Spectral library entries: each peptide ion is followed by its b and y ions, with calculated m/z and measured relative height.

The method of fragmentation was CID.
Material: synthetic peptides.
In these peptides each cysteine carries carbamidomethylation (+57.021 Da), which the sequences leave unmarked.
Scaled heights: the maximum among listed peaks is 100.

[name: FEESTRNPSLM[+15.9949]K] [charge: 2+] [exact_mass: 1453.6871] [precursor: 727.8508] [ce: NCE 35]
# Ion m/z	I	Ion
277.118	12	b2
294.148	12	y2
525.274	25	y9++
581.280	38	b10++
589.795	75	y10++
591.317	38	y5
654.798	25	b11++
705.360	50	y6
750.342	25	b6
864.385	62	b7
1048.469	25	b9
1049.541	12	y9
1161.553	100	b10
1178.583	12	y10
1308.589	38	b11

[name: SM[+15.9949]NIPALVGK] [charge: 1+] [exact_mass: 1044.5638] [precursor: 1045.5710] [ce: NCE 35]
# Ion m/z	I	Ion
349.118	2	b3
416.287	8	y4
462.202	9	b4
559.254	1	b5
584.377	100	y6
630.292	5	b6
697.461	7	y7
743.376	23	b7
811.504	9	y8
842.444	64	b8
899.466	10	b9

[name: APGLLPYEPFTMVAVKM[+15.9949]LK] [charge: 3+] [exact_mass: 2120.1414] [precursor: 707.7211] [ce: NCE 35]
# Ion m/z	I	Ion
268.167	3	y4++
339.203	4	b4
353.220	1	y6++
407.232	2	y3
452.287	10	b5
518.798	1	y9++
535.327	2	y4
592.333	2	y10++
634.396	4	y5
640.859	5	y11++
786.912	3	y13++
804.501	2	y7
835.438	100	y14++
841.445	2	b8
857.965	1	b16++
891.980	31	y15++
931.483	11	b17++
935.542	1	y8
938.498	3	b9
948.522	2	y16++
977.033	13	y17++
988.025	2	b18++
1085.567	1	b10
1280.711	2	y11

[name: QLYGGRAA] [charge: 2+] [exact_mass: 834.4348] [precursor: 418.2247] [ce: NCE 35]
# Ion m/z	I	Ion
161.092	4	y2
242.150	14	b2
297.653	100	y6++
317.193	8	y3
374.215	31	y4
405.213	5	b3
431.236	77	y5
594.299	41	y6

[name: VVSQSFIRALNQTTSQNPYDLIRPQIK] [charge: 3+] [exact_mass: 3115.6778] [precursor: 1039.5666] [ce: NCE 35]
# Ion m/z	I	Ion
321.208	1	y5++
377.750	2	y6++
388.255	1	y3
414.235	1	b4
434.292	13	y7++
485.308	18	y4
491.806	4	y8++
494.782	2	b9++
501.267	2	b5
551.324	4	b10++
608.346	4	b11++
621.864	34	y10++
641.409	36	y5
648.335	4	b6
678.885	19	y11++
722.899	5	b13++
742.915	8	y12++
754.493	19	y6
761.419	5	b7
773.423	7	b14++
786.431	15	y13++
816.939	9	b15++
836.954	13	y14++
867.577	46	y7
880.968	14	b16++
887.478	19	y15++
917.520	15	b8
937.990	25	b17++
982.604	23	y8
986.516	16	b18++
988.557	20	b9
1008.529	34	y17++
1065.071	6	y18++
1068.048	4	b19++
1100.590	8	y19++
1101.641	39	b10
1125.561	14	b20++
1145.668	18	y9
1178.640	16	y20++
1182.103	8	b21++
1215.684	29	b11
1235.182	7	y21++
1238.645	4	b22++
1242.720	100	y10
1308.716	13	y22++
1316.696	85	b23++
1343.743	29	b12
1352.232	14	y23++
1356.763	36	y11
1416.262	7	y24++
1429.251	6	b25++
1444.791	13	b13
1459.778	20	y25++
1484.822	6	y12
1485.793	29	b26++
1509.312	1	y26++
1545.838	15	b14
1571.854	13	y13
1632.870	6	b15
1672.902	7	y14
1760.929	11	b16
1773.949	3	y15
1874.972	14	b17
1902.008	1	y16

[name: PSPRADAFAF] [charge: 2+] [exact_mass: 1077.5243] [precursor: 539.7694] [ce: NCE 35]
# Ion m/z	I	Ion
166.086	18	y1
185.092	11	b2
237.123	32	y2
255.145	1	b5++
312.659	10	b6++
348.177	14	b7++
384.192	7	y3
399.201	5	y7++
421.711	44	b8++
438.246	10	b4
455.229	5	y4
457.230	100	b9++
491.243	1	y9++
509.283	7	b5
570.256	9	y5
624.310	35	b6
641.293	3	y6
695.347	32	b7
842.416	91	b8
894.447	55	y8
913.453	76	b9
981.479	8	y9